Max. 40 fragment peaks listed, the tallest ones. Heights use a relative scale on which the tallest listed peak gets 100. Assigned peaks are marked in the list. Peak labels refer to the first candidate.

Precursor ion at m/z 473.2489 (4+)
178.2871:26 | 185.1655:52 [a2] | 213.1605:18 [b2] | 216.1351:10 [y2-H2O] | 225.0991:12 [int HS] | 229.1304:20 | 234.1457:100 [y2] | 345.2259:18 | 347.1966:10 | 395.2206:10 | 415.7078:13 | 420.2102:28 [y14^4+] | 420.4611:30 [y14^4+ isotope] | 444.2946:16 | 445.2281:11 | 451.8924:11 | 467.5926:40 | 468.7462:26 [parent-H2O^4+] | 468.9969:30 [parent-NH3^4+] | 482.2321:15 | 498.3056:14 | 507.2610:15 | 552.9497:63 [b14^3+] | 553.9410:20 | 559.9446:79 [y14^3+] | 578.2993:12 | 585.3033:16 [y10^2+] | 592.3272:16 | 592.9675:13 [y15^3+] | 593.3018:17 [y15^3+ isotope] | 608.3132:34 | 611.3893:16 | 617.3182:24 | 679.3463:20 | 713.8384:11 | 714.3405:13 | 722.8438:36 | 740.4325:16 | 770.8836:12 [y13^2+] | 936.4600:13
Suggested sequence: LVHSFHSYFLRPGDSK
Certainty: highly likely, 90%
Elemental formula: C88H128N24O23
Calculated mass: 1888.9584 Da
Precursor error: +4.3 ppm
Bonds covered: 5 of 15
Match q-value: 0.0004
Taxon: Escherichia coli
Order taken from the database: S4-H6, S7-D14, S15-K16

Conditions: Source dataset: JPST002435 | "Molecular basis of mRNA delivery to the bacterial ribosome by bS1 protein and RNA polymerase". Origin (species): Escherichia coli. The sample: fraction: peptide SEC fraction 11. The sample was digested using trypsin. Peptides were fragmented with HCD and the spectra were recorded on Orbitrap Fusion Lumos.